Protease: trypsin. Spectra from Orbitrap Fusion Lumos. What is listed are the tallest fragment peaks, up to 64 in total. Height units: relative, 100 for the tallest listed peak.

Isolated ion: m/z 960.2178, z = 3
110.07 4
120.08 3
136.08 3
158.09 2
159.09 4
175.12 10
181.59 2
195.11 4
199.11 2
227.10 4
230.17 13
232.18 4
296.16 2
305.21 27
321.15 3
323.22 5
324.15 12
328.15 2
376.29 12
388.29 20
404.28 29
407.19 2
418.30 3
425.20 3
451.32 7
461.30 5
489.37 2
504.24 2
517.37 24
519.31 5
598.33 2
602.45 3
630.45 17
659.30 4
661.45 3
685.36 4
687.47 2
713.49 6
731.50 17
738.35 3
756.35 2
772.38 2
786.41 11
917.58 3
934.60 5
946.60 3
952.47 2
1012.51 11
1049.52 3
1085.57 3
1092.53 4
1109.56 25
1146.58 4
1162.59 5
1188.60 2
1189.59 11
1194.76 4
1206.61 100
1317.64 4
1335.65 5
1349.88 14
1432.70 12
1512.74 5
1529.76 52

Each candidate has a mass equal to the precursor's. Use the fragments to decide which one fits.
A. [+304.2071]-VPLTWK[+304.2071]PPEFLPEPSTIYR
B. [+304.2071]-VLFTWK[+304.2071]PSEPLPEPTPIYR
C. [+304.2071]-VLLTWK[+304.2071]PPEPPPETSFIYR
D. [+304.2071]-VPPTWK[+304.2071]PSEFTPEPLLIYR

Result: C, [+304.2071]-VLLTWK[+304.2071]PPEPPPETSFIYR.

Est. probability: 0.99
Matched peaks: 120.08 [F immonium], 136.08 [Y immonium], 158.09 [y1-NH3], 159.09 [W immonium], 175.12 [y1], 195.11 [int(PP)], 199.11 [int(PE-CO)], 227.10 [int(PE)], 305.21 [tag ion], 321.15 [y2-NH3], 324.15 [int(PPE)], 328.15 [int(PET)], 376.29 [a1], 404.28 [b1], 425.20 [int(PPET)], 489.37 [a2], 517.37 [b2], 598.33 [y4], 602.45 [a3], 630.45 [b3], 659.30 [int(PPETSF)], 685.36 [y5], 713.49 [b4-H2O], 731.50 [b4], 786.41 [y6], 917.58 [b5], 1012.51 [y8], 1092.53 [y9-NH3], 1109.56 [y9], 1188.60 [y10-H2O], 1189.59 [y10-NH3], 1206.61 [y10], 1317.64 [y11-H2O], 1335.65 [y11], 1349.88 [b6], 1432.70 [y12], 1512.74 [y13-NH3], 1529.76 [y13]